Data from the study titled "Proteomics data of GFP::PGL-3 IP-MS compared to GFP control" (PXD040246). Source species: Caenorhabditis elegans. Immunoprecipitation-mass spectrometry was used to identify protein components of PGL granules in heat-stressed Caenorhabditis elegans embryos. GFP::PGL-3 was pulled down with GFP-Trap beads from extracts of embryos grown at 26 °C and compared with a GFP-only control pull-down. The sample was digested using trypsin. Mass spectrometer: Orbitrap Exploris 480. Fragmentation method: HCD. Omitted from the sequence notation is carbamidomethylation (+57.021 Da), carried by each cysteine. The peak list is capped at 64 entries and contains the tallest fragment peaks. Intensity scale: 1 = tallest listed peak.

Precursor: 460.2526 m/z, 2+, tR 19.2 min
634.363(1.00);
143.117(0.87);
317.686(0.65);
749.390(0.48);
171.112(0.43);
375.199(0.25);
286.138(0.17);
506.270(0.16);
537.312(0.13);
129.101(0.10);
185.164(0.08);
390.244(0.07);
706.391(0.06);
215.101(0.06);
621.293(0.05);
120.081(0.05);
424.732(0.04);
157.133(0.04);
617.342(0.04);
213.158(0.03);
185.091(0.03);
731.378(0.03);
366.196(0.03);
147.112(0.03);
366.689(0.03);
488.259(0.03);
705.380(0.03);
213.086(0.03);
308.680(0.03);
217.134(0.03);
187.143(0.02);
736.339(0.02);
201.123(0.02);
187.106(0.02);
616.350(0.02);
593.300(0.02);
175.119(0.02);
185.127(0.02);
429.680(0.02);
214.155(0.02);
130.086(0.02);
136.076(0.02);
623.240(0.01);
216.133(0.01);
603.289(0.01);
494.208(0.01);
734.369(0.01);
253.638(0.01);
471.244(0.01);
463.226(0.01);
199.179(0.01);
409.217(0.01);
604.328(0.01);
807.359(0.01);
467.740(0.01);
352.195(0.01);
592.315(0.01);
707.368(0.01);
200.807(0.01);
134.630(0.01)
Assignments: F immonium = 120.081, y1-H2O = 129.101, y1-NH3 = 130.086, a2 = 143.117, y1 = 147.112, b2 = 171.112, int(DP-CO) = 185.091, int(VD-CO) = 187.106, int(DP) = 213.086, int(VD) = 215.101, b3 = 286.138, y5-H2O++ = 308.680, y5++ = 317.686, y6-H2O++ = 366.196, y6-NH3++ = 366.689, y6++ = 375.199, y3 = 390.244, y7++ = 424.732, int(PFSR) = 488.259, y4 = 537.312, y5-H2O = 616.350, y5-NH3 = 617.342, y5 = 634.363, y6-H2O = 731.378, y6 = 749.390
Best candidate: AVDPFSRK
Assignment confidence: high
Not ruled out: none
Modifications: none
Monoisotopic mass: 918.4923 Da
Error: -1.8 ppm
Explained intensity: 84%
Cleavages seen: 6 of 7
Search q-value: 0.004
Protein's organism: Caenorhabditis elegans
Order not fixed by the main ion series: S6-R7